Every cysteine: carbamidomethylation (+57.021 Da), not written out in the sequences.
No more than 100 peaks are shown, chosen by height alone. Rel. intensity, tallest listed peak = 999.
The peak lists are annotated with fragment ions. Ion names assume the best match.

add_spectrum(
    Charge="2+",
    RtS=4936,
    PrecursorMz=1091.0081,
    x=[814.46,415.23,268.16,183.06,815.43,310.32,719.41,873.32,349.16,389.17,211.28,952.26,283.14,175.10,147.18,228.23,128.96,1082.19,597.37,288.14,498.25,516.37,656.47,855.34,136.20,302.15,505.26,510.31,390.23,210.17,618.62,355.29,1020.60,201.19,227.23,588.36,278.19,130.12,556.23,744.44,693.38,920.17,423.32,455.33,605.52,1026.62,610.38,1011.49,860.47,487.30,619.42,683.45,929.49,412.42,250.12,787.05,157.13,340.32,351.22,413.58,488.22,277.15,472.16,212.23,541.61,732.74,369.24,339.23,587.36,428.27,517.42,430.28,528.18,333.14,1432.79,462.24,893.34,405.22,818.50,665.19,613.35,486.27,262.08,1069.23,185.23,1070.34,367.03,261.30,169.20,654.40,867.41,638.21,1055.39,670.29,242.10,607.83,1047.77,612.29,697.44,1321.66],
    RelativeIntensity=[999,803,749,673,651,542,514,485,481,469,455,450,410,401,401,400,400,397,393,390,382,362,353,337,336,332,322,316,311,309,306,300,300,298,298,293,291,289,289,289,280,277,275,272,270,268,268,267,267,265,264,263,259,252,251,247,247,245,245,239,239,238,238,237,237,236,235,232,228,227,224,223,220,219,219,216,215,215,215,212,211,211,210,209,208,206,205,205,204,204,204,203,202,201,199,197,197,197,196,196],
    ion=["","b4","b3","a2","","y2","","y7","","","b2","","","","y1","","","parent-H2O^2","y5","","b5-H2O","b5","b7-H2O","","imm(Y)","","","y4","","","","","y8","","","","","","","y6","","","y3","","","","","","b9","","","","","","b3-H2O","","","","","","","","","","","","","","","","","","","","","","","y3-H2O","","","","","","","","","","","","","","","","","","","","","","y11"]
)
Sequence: [Delta:H(2)C(2)]-LAGM[Oxidation]TGTADTEAFEFSSIYK
Posterior probability: 90%
Theoretical neutral mass: 2179.9984 Da
Precursor error: +1.5 ppm
Bonds covered: 13 of 19
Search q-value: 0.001
Residues the ladder does not order: L1-A2, G6-D9, T10-A12

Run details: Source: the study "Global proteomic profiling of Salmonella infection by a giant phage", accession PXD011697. Sample details: organism: Salmonella enterica serovar Typhimurium; material: cells; medium: M9CA medium with glucose. Digestion was done with trypsin. Data were collected on Orbitrap Fusion Lumos. Low-resolution MS/MS; allow 0.5 m/z on fragment masses.